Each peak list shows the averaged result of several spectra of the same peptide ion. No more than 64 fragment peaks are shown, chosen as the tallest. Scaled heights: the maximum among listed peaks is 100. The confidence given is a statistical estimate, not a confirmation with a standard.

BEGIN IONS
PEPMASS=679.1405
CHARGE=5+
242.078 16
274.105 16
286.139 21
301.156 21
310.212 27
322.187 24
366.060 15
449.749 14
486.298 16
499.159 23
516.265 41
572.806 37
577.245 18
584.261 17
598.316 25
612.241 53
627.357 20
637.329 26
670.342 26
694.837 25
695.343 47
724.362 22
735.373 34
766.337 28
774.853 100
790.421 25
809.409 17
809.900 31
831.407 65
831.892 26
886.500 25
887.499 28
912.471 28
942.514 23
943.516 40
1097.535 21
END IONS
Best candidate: LGELGQPVLVHC[+57.0215]ENALIC[+57.0215]DELGEEAKREGR 90%
Chemical formula: C142H235N43O49S2
Bond coverage: 8 of 29
Species: Escherichia coli
Stretches of unproven order: L1-Q6, P7-A15, G22-R30
Assigned peaks: 516.265 is y9(2+), 572.806 is y10(2+) +L, 637.329 is y11(2+) +E, 694.837 is y12(2+) +D, 774.853 is y13(2+) +C[+57.0215], 831.407 is y14(2+) +I, 598.316 is b6, 809.409 is b15(2+), 627.357 is y5-H2O, 766.337 is y13-NH3(2+), 310.212 is int PVL, 809.900 is b15(2+) M+1

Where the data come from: The biological material was derived from Escherichia coli. Fragmentation was done with HCD.